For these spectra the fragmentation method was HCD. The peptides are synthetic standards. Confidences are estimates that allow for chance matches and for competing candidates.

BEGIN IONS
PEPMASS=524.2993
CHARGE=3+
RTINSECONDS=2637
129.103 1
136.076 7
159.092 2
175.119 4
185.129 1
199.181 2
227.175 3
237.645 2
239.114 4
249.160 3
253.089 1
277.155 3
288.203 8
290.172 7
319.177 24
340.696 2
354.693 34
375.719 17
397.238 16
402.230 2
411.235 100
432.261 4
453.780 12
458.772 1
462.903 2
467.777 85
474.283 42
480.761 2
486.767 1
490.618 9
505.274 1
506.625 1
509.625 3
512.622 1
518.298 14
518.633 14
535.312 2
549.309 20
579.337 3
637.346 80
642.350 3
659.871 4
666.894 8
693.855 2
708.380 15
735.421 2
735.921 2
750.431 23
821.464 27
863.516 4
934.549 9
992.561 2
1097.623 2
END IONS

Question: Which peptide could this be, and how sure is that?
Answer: THRLAEIIYWIR
How sure: very strong, 99%
Other contenders: none in contention

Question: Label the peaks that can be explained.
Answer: 136.076 -> Y immonium; 159.092 -> W immonium; 175.119 -> y1; 185.129 -> internal LA; 199.181 -> internal II-CO; 227.175 -> internal II; 237.645 -> y3^2+; 239.114 -> b2; 249.160 -> internal IY-CO; 277.155 -> internal IY; 288.203 -> y2; 290.172 -> b5^2+; 319.177 -> y4^2+; 354.693 -> b6^2+; 375.719 -> y5^2+; 402.230 -> b7-H2O^2+; 411.235 -> b7^2+; 432.261 -> y6^2+; 458.772 -> b8-H2O^2+; 467.777 -> b8^2+; 474.283 -> y3; 490.618 -> y11^3+; 518.298 -> precursor-H2O^3+; 518.633 -> precursor-H2O^3+ isotope; 549.309 -> b9^2+; 579.337 -> b5; 637.346 -> y4; 642.350 -> b10^2+; 666.894 -> y10^2+; 708.380 -> b6; 735.421 -> y11^2+; 735.921 -> y11^2+ isotope; 750.431 -> y5; 821.464 -> b7; 863.516 -> y6; 934.549 -> b8; 992.561 -> y7